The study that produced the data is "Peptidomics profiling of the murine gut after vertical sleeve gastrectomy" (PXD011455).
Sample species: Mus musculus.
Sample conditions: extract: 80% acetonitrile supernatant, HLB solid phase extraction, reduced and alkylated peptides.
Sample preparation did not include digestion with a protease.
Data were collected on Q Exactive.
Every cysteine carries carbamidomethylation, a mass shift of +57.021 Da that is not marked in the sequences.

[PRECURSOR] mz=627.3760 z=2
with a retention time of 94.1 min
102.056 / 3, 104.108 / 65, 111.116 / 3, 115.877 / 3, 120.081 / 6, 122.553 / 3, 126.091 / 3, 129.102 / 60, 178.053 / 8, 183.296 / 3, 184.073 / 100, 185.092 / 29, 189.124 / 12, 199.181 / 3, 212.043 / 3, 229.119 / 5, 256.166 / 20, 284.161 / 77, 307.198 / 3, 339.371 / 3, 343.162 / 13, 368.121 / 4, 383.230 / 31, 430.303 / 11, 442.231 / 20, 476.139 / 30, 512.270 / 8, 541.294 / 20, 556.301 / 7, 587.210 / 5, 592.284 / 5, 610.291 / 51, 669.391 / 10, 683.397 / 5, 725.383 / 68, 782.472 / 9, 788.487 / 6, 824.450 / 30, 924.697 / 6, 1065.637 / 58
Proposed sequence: (ac)-AAVVENVVKLLG, probability 0.99
Modifications: acetylation on the N-terminus
Formula: C57H100N14O17
Precursor error: -1.3 ppm
Intensity explained: 48%
Bond coverage: 7 of 11
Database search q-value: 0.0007
Residues the ladder does not order: A1-A2, N6-V7, K9-L10, L11-G12
Annotated peaks: 102.056 (imm. E); 185.092 (b2); 189.124 (y2); 229.119 (VE internal); 256.166 (a3); 284.161 (b3); 343.162 (VEN internal); 383.230 (b4); 430.303 (y4); 442.231 (VVEN internal); 512.270 (b5); 725.383 (b7); 824.450 (b8); 1065.637 (b10)